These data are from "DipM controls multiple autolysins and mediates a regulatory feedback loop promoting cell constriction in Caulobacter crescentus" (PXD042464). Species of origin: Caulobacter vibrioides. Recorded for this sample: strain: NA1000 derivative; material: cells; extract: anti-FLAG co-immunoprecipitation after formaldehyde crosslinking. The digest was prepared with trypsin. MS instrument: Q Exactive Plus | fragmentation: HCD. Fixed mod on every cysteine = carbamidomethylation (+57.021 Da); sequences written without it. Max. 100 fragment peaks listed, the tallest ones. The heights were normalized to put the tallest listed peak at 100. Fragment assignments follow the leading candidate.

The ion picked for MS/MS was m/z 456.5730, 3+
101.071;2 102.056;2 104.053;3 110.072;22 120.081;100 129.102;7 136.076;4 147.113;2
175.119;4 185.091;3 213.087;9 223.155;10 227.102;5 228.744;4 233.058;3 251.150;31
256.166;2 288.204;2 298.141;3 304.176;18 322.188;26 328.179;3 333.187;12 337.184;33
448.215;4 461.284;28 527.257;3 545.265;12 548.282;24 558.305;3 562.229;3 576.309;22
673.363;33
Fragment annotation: 102.056 is imm(E), 110.072 is imm(H), 120.081 is imm(F), 129.102 is y1-H2O, 147.113 is y1, 185.091 is int(PD-CO), 213.087 is int(PD), 223.155 is a2, 227.102 is int(PE), 251.150 is b2, 298.141 is int(APE), 304.176 is b3-H2O, 322.188 is b3, 328.179 is y6-H2O 2+, 337.184 is y6 2+, 461.284 is y4, 527.257 is int(PDTGR), 548.282 is b5, 576.309 is y5, 673.363 is y6
Candidate sequences: {"HLAPEFPDTGRK": "99%"}
Modified residues: none
Elemental formula: C61H94N18O18
Mass error: -1.6 ppm
Share of listed intensity explained: 87%
Bond coverage: 7 of 11
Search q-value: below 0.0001
Source protein: Phosphomethylpyrimidine synthase (thiC, B8GX84)
Position in protein: 110-121
Order taken from the database: H1-L2, P4-E5, T9-R11